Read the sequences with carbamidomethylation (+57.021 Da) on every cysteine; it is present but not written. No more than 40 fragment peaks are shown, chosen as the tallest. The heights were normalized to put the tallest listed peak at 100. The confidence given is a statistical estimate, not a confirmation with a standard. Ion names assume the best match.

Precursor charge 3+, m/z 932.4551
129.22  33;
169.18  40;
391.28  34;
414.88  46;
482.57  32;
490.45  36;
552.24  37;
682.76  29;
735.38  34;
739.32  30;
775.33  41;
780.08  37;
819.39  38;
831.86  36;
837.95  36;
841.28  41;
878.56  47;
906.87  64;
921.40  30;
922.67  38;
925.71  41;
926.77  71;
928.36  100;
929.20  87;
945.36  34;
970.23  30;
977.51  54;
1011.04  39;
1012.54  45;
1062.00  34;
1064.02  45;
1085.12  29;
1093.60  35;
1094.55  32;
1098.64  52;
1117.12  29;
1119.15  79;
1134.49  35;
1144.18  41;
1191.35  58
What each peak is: none made
Best candidate: none found
Neutral mass: 2794.343 Da

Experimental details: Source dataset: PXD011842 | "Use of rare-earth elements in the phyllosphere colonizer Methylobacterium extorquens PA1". This one is from Methylorubrum extorquens PA1. Experimental condition: strain: PA1; material: bacterial cells. The protease used was trypsin. How were the spectra acquired? On Orbitrap Fusion, using HCD. MS2 resolution: low (0.5 m/z tolerance).